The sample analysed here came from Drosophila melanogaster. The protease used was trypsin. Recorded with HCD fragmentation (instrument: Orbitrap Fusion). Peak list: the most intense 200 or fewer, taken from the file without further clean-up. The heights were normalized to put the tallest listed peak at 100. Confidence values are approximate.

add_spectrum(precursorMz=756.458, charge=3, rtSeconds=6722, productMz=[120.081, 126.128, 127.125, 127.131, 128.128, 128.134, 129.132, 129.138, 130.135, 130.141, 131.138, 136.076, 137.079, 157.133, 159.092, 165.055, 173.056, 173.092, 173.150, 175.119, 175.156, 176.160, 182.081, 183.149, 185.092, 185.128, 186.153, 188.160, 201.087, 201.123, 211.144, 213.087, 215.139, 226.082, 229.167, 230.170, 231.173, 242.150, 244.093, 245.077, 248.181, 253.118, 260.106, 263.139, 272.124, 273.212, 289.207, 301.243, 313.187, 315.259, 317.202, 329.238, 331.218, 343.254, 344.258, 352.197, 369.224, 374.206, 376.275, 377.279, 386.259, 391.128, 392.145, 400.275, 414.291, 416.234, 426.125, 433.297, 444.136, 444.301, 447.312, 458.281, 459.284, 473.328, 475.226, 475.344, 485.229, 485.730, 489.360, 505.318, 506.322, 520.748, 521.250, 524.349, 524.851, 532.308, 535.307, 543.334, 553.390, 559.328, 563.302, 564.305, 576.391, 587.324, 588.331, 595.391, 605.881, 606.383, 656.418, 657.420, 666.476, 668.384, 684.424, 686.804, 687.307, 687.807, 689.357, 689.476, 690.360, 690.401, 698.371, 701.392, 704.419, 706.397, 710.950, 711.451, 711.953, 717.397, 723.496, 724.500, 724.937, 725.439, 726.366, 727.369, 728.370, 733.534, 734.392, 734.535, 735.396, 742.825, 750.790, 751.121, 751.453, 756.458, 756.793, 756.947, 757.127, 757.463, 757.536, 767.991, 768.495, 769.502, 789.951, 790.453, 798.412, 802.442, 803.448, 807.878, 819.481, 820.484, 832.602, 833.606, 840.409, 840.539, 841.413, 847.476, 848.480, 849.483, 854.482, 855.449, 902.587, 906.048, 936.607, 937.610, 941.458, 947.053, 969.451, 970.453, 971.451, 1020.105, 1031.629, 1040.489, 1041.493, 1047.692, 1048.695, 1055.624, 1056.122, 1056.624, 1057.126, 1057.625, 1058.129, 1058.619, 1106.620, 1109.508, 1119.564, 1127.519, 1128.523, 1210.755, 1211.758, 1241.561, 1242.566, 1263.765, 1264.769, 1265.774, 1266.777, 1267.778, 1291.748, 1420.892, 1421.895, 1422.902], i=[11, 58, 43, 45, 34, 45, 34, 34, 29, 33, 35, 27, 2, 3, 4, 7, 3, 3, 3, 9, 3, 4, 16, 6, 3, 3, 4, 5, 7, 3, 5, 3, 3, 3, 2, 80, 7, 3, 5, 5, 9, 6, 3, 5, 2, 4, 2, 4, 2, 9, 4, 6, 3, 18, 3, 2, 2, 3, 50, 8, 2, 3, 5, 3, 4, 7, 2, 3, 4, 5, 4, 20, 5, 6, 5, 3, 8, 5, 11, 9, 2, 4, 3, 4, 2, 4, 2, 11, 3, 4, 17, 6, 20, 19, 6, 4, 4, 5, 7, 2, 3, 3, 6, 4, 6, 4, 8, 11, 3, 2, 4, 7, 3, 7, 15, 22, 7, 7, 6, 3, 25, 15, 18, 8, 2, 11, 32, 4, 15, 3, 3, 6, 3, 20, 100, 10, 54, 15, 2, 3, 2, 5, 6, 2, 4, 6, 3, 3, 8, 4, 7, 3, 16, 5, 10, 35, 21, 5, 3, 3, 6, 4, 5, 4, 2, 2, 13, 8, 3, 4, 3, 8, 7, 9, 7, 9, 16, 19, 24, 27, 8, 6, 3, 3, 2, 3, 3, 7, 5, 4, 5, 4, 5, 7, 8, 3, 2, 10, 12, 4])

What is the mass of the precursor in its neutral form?
Applying (m/z − 1.00728) × 3 yields 2266.352 Da.

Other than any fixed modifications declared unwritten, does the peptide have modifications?
Yes, the peptide carries a TMT 6/10/11-plex tag on the N-terminus, a TMT 6/10/11-plex tag on K12 and a TMT 6/10/11-plex tag on K13.

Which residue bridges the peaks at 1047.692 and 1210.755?
The separation is 163.063, consistent with tyrosine (Y) at residue mass 163.063.

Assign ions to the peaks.
y1 376.275, y2 733.534, y3 832.602, y5 1047.692, y5++ 524.349, y6 1210.755, y6++ 605.881, y8 1420.892, y8++ 710.950, b1 343.254, b2 458.281, b3 587.324, b4 734.392, b5 847.476, a1 315.259, a3 559.328, a4 706.397, a5 819.481, parent-NH3+++ 750.790, parent+++ 756.458, int PIY 374.206, int DEF 392.145, imm. F 120.081, imm. Y 136.076, whole tag 230.170, tag reporter 126.128, tag reporter 127.125, tag reporter 127.131, tag reporter 128.128, tag reporter 128.134, tag reporter 129.132, tag reporter 129.138, tag reporter 130.135, tag reporter 130.141, tag reporter 131.138, imm. Y isotope 137.079, whole tag isotope 231.173, b1 isotope 344.258, y1 isotope 377.279, b2 isotope 459.284, y5++ isotope 524.851, b3 isotope 588.331, y6++ isotope 606.383, y8++ isotope 711.451, y8++ 2nd isotope 711.953, y2 isotope 734.535, b4 isotope 735.396, parent-NH3+++ isotope 751.121, parent-NH3+++ 2nd isotope 751.453, a5 isotope 820.484, y3 isotope 833.606, b5 isotope 848.480, b5 2nd isotope 849.483, y5 isotope 1048.695, y6 isotope 1211.758, y8 isotope 1421.895, y8 2nd isotope 1422.902

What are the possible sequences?
[TMT6plex]-LDEFLPIYSQVK[TMT6plex]K[TMT6plex] (confidence 99%)